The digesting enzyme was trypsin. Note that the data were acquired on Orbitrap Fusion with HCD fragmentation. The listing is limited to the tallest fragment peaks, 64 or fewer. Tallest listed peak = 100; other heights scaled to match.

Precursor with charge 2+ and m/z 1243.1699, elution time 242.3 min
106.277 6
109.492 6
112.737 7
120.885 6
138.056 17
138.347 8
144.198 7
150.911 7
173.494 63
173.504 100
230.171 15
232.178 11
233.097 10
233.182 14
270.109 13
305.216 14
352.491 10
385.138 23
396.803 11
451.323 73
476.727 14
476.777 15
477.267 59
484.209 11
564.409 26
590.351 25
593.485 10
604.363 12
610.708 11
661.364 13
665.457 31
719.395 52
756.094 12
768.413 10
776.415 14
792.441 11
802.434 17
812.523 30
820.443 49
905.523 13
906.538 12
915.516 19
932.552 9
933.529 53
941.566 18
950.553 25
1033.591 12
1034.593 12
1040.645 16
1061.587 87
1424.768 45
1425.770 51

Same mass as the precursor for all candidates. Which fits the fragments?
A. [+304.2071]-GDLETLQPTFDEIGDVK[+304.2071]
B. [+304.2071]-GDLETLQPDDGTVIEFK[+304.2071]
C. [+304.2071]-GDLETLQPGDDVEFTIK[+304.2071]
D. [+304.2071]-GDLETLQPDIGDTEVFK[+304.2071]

C, peptide [+304.2071]-GDLETLQPGDDVEFTIK[+304.2071]. Counting the matched b and y ions gives 8 for A, 9 for B, 13 for C and 8 for D.

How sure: 99%
Peak identities:
ion	m/z
int. PGD	270.109
whole tag	305.216
int. PGDD	385.138
y1+	451.323
b2+	477.267
int. PGDDV	484.209
y2+	564.409
b3+	590.351
y3+	665.457
b4+	719.395
b5-H2O+	802.434
y4+	812.523
b5+	820.443
b6-H2O+	915.516
b6+	933.529
y5+	941.566
a7+	1033.591
a7+ isotope	1034.593
y6+	1040.645
b7+	1061.587
y10+	1424.768
y10+ isotope	1425.770